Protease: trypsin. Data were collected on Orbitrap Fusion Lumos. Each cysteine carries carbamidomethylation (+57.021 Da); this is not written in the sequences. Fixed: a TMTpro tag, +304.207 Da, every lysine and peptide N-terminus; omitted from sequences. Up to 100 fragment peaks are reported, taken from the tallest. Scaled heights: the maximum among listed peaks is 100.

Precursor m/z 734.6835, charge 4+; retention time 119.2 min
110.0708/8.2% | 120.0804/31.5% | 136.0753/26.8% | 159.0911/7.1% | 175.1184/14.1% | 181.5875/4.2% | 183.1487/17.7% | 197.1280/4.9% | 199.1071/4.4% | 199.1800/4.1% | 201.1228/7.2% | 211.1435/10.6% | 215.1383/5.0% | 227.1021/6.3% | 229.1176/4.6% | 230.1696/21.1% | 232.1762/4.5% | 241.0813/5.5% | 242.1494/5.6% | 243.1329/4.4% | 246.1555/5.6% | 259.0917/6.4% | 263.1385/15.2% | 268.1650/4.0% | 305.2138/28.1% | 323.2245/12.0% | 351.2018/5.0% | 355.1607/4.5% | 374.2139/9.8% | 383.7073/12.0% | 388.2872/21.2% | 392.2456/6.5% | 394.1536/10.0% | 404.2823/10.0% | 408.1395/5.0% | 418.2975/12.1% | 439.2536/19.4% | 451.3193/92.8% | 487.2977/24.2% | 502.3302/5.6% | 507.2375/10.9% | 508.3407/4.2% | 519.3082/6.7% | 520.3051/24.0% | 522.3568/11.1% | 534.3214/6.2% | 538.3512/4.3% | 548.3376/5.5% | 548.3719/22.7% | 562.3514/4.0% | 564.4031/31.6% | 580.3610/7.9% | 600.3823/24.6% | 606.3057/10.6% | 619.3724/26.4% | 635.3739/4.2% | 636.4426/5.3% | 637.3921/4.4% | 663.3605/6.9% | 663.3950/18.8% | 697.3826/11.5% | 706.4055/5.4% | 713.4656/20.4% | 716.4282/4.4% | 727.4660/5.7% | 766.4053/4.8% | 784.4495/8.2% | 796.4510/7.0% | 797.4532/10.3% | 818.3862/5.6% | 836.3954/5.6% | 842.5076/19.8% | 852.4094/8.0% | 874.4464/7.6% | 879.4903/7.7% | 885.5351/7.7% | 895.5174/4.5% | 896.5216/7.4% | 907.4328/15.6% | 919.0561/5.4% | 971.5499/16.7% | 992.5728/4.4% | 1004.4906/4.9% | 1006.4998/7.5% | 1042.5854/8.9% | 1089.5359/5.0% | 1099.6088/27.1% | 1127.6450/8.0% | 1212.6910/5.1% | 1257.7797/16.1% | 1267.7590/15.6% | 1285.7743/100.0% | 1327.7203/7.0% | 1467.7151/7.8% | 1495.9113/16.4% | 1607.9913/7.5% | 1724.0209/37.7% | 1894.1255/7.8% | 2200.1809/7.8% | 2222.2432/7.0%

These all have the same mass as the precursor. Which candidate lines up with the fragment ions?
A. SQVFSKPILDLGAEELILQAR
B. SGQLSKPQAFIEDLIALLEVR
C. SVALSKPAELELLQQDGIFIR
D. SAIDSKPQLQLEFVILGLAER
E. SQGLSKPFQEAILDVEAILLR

A = SQVFSKPILDLGAEELILQAR.

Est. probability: 0.99
Matched peaks:
175.1184: y1
246.1555: y2
374.2139: y3
487.2977: y4
600.3823: y5
713.4656: y6
842.5076: y7
971.5499: y8
1042.5854: y9
1099.6088: y10
1212.6910: y11
1327.7203: y12
392.2456: b1
520.3051: b2
619.3724: b3
1285.7743: b6
1495.9113: b8
1724.0209: b10
919.0561: b11++
1894.1255: b12
1267.7590: b6-H2O
1257.7797: a6
242.1494: internal LGA
439.2536: internal PILD
120.0804: imm(F)
305.2138: whole tag